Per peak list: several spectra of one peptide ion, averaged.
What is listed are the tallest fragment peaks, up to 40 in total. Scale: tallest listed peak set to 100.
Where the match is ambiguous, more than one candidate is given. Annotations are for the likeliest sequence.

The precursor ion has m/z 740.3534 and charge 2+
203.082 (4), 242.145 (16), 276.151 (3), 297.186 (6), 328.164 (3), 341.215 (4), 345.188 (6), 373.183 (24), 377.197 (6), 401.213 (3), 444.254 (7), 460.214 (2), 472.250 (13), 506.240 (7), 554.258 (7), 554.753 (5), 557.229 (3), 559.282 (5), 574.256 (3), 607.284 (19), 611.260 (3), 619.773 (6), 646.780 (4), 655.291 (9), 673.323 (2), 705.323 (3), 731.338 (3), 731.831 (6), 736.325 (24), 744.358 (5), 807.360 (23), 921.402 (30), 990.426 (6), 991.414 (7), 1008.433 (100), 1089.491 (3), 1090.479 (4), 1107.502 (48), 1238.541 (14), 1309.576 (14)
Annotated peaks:
y2+ 276.15
y3+ 377.20
y4+ 506.24
y5+ 607.28
y6+ 736.33
y7+ 807.36
y8+ 921.40
y9+ 1008.43
y10+ 1107.50
y10++ 554.26
y11+ 1238.54
y11++ 619.77
y12+ 1309.58
y12++ 655.29
b3+ 242.15
b4+ 373.18
b5+ 472.25
b6+ 559.28
b7+ 673.32
b8+ 744.36
y9-H2O+ 990.43
y9-NH3+ 991.41
y10-H2O+ 1089.49
y10-NH3+ 1090.48
y11-NH3++ 611.26
y12-NH3++ 646.78
a4+ 345.19
a5+ 444.25
p-H2O++ 731.34
p-NH3++ 731.83
internal AM 203.08
internal VAMV 401.21
y10++ isotope 554.75
Peptide call: AVAMVSNAETETEK (confidence 0.99)
Elemental formula: C60H102N16O25S; Calculated monoisotopic mass: 1478.6923 Da; Stretches of unproven order: A1-V2, E13-K14

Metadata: organism=Zea mays. Dissociation method: CID.